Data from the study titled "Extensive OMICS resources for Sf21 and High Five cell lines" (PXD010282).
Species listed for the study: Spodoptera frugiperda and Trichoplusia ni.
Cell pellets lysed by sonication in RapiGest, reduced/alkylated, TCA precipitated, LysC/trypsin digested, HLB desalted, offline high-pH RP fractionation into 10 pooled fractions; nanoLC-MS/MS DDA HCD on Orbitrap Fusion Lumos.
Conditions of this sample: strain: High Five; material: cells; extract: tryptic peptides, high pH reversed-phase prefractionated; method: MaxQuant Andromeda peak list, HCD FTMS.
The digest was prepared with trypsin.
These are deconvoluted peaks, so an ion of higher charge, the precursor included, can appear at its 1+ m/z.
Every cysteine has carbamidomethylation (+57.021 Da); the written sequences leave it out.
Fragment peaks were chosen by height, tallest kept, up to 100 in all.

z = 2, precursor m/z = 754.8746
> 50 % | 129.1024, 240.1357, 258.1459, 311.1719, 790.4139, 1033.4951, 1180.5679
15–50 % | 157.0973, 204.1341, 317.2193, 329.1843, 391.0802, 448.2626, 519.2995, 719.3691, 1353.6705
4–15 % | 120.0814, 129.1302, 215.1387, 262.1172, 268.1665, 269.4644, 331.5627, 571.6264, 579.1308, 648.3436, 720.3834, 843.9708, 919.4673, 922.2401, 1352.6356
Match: [Carbamyl]-ITAFNEAAEAMLGK (90%)
Modified residues: carbamylation on the N-terminus
Chemical formula: C65H105N17O22S
Precursor mass error: +0.4 ppm
Intensity explained: 82%
Bonds covered: 12 of 13
Fragment ions:
204.1341 → y2
317.2193 → y3
448.2626 → y4
519.2995 → y5
648.3436 → y6
719.3691 → y7
790.4139 → y8
919.4673 → y9
1033.4951 → y10
1180.5679 → y11
1352.6356 → y13
157.0973 → b1
258.1459 → b2
329.1843 → b3
240.1357 → b2-H2O
311.1719 → b3-H2O
129.1024 → a1
262.1172 → int(FN)
120.0814 → imm(F)